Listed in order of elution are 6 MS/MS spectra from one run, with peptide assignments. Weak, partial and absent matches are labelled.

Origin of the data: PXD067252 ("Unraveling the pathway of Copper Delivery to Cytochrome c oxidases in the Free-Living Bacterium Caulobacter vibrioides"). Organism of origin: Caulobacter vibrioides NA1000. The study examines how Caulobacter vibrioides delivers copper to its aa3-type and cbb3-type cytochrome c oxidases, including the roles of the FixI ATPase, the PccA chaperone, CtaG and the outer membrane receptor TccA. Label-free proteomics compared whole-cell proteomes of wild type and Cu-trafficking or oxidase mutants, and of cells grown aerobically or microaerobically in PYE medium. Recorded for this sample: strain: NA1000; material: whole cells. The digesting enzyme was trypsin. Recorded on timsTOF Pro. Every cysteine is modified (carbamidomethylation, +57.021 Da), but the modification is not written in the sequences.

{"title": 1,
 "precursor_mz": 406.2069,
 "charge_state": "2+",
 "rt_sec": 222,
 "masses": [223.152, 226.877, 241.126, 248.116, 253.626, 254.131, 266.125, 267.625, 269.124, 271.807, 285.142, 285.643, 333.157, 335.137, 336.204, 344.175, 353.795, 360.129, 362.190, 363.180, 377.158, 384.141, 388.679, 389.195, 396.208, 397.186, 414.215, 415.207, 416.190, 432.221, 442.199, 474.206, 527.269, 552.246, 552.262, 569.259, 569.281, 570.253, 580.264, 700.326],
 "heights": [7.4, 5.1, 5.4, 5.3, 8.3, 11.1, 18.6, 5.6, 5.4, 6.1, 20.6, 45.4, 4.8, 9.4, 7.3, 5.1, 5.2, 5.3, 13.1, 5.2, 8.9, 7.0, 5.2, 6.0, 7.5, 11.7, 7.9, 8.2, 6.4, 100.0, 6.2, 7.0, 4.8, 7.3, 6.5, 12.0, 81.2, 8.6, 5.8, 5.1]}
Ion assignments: no assignments
Suggested sequence: unknown

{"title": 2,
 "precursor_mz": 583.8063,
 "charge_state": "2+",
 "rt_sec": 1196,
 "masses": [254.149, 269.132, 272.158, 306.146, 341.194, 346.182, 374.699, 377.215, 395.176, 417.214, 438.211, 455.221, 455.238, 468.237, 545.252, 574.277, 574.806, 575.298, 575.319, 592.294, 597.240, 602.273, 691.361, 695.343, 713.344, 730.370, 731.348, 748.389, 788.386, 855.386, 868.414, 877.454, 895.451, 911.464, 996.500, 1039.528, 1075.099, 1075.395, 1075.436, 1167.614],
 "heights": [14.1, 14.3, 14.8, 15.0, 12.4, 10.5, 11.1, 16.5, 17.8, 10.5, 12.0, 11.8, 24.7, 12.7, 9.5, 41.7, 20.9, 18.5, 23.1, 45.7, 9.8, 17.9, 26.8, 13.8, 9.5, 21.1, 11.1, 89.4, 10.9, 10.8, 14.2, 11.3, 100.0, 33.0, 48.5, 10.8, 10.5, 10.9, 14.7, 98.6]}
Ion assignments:
ion	m/z
b3-H2O	254.149
b3	272.158
y5^2+	346.182
y6^2+	374.699
int(CDLR)	545.252
precursor-H2O^2+	574.806
precursor-NH3^2+	575.298
y5	691.361
y6-H2O	730.370
y6-NH3	731.348
y6	748.389
y7-H2O	877.454
y7	895.451
Suggested sequence: ASLFGCDLRK (possible, 45%)

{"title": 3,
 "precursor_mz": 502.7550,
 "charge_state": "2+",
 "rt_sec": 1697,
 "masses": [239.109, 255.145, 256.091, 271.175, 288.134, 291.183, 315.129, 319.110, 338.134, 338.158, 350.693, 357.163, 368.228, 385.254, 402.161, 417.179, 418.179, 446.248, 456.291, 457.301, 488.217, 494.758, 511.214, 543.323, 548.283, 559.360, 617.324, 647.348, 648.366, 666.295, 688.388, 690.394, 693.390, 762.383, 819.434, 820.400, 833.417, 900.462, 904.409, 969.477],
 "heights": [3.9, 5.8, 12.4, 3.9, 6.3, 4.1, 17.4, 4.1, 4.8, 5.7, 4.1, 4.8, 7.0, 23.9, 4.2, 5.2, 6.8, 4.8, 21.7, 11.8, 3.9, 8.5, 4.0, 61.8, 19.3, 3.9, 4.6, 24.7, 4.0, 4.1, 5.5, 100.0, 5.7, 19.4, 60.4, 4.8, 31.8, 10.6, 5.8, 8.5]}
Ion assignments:
ion	m/z
y3-NH3	418.179
Suggested sequence: (+42.01)-GGSGLREMR (possible, 45%)
Further peaks fit a co-eluting peptide: NAEFSAPLR (2+), giving b3 315.129, y3 385.254, y4 456.291, y5 543.323, y6 690.394, y7 819.434

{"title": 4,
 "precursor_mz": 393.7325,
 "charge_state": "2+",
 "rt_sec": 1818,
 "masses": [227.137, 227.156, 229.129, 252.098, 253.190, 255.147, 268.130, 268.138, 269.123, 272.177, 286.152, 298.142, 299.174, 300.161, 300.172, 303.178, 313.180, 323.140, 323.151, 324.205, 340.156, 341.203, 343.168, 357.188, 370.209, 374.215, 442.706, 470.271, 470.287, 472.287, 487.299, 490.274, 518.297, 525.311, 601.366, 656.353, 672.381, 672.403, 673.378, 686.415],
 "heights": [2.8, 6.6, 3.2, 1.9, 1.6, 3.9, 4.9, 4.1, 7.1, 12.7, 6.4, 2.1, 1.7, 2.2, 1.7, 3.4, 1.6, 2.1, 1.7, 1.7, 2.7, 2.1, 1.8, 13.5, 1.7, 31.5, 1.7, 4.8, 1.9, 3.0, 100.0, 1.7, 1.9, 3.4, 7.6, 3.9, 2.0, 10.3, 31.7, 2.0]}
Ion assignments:
ion	m/z
y2-NH3	229.129
a3	272.177
y3-NH3	286.152
int(NLA)	299.174
b3	300.172
y3	303.178
y4-NH3	357.188
y4	374.215
y5-NH3	470.271
y5	487.299
Suggested sequence: GKNLAGAR (unlikely, 25%)

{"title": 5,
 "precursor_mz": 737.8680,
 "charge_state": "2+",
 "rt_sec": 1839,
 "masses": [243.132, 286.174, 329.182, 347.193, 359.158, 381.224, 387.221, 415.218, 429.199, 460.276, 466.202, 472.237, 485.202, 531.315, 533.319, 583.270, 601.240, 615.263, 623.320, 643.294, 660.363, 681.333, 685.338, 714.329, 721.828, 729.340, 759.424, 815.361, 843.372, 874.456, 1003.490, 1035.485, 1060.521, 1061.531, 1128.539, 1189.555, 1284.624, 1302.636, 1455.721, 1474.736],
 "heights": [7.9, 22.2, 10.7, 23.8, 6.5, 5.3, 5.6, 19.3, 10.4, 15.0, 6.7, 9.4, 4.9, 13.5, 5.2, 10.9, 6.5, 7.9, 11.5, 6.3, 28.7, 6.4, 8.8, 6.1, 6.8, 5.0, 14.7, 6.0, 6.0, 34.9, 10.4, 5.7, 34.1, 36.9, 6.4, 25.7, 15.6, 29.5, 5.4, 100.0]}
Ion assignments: no assignments
Suggested sequence: unassigned

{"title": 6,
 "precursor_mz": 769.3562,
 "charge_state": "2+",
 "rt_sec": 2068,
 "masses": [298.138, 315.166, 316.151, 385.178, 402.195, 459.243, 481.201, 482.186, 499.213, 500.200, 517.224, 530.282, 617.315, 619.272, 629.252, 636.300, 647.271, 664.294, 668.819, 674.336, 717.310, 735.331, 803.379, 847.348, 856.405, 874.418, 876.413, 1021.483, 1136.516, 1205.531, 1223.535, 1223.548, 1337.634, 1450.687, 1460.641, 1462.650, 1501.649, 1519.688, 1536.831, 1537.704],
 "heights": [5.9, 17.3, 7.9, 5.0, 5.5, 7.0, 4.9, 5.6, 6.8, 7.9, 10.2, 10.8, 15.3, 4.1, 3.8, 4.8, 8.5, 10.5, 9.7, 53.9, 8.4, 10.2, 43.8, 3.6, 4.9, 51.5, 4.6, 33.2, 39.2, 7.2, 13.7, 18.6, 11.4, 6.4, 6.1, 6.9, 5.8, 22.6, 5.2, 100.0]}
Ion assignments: no assignments
Suggested sequence: unidentified